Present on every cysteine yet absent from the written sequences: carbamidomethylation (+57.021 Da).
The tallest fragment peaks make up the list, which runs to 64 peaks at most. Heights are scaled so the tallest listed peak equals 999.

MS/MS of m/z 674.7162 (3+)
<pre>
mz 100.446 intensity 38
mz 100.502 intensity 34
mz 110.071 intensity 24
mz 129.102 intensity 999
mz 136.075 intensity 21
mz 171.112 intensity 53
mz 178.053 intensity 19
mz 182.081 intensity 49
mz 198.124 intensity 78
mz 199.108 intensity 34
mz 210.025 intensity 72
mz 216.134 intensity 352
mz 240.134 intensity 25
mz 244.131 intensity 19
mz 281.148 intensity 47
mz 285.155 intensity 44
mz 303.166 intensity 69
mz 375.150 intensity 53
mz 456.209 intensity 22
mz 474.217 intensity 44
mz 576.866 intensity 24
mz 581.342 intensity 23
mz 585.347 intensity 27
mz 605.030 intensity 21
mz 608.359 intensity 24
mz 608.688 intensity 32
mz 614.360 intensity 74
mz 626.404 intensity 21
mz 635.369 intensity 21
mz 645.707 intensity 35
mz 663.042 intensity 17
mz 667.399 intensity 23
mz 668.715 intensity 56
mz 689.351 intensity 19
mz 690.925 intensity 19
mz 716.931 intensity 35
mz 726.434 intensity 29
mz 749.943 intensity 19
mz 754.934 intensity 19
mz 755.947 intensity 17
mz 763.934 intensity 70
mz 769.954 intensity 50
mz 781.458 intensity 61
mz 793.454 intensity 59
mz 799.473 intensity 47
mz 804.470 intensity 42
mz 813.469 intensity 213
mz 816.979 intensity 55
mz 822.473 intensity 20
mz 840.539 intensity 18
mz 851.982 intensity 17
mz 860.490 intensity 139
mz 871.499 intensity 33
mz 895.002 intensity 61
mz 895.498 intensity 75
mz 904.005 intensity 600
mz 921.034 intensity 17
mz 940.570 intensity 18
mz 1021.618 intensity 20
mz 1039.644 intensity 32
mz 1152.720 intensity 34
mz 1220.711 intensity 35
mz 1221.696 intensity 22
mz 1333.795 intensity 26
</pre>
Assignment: SKSSAEVIAQARKKGTVVY [0.99]
Formula: C88H152N26O28 | Mass error: -0.1 ppm | Intensity explained: 47% | Bond coverage: 11 of 18 | From protein: Dihydropyrimidinase-related protein 2 (DPYSL2, Q16555) | Protein positions: 257-275 | Protein's organism: Homo sapiens | Neutral mass: 2021.127 Da | Order not shown by the fragments: A9-Q10, A11-V17
Assigned peaks:
<pre>
mz 100.446 intensity 38 (?)
mz 100.502 intensity 34 (?)
mz 110.071 intensity 24 (?)
mz 129.102 intensity 999 (?)
mz 136.075 intensity 21 (immonium Y)
mz 171.112 intensity 53 (?)
mz 178.053 intensity 19 (?)
mz 182.081 intensity 49 (y1)
mz 198.124 intensity 78 (b2-H2O)
mz 199.108 intensity 34 (b2-NH3)
mz 210.025 intensity 72 (?)
mz 216.134 intensity 352 (b2)
mz 240.134 intensity 25 (?)
mz 244.131 intensity 19 (?)
mz 281.148 intensity 47 (y2)
mz 285.155 intensity 44 (b3-H2O)
mz 303.166 intensity 69 (b3)
mz 375.150 intensity 53 (int SSAE)
mz 456.209 intensity 22 (?)
mz 474.217 intensity 44 (?)
mz 576.866 intensity 24 (?)
mz 581.342 intensity 23 (?)
mz 585.347 intensity 27 (?)
mz 605.030 intensity 21 (?)
mz 608.359 intensity 24 (?)
mz 608.688 intensity 32 (?)
mz 614.360 intensity 74 (?)
mz 626.404 intensity 21 (?)
mz 635.369 intensity 21 (?)
mz 645.707 intensity 35 (y18(3+))
mz 663.042 intensity 17 (?)
mz 667.399 intensity 23 (y12(2+))
mz 668.715 intensity 56 (p-H2O(3+))
mz 689.351 intensity 19 (b7)
mz 690.925 intensity 19 (?)
mz 716.931 intensity 35 (y13(2+))
mz 726.434 intensity 29 (?)
mz 749.943 intensity 19 (?)
mz 754.934 intensity 19 (?)
mz 755.947 intensity 17 (?)
mz 763.934 intensity 70 (?)
mz 769.954 intensity 50 (?)
mz 781.458 intensity 61 (y14(2+))
mz 793.454 intensity 59 (?)
mz 799.473 intensity 47 (?)
mz 804.470 intensity 42 (?)
mz 813.469 intensity 213 (?)
mz 816.979 intensity 55 (y15(2+))
mz 822.473 intensity 20 (?)
mz 840.539 intensity 18 (?)
mz 851.982 intensity 17 (y16-NH3(2+))
mz 860.490 intensity 139 (y16(2+))
mz 871.499 intensity 33 (b17(2+))
mz 895.002 intensity 61 (y17-H2O(2+))
mz 895.498 intensity 75 (y17-NH3(2+))
mz 904.005 intensity 600 (y17(2+))
mz 921.034 intensity 17 (b18(2+))
mz 940.570 intensity 18 (?)
mz 1021.618 intensity 20 (y9)
mz 1039.644 intensity 32 (?)
mz 1152.720 intensity 34 (?)
mz 1220.711 intensity 35 (y11)
mz 1221.696 intensity 22 (?)
mz 1333.795 intensity 26 (y12)
</pre>

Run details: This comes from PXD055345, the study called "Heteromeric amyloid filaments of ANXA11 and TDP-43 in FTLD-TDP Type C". The specimen is from Homo sapiens. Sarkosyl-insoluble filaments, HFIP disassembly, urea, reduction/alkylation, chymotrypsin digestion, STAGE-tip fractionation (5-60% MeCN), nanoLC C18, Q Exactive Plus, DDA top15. Sample details: material: prefrontal cortex, sarkosyl-insoluble filament extract; clinical group: FTLD-TDP type C; extract: sarkosyl-insoluble, chymotrypsin digest; fraction: 3. The sample was digested using chymotrypsin. Recorded with HCD fragmentation (instrument: Q Exactive Plus).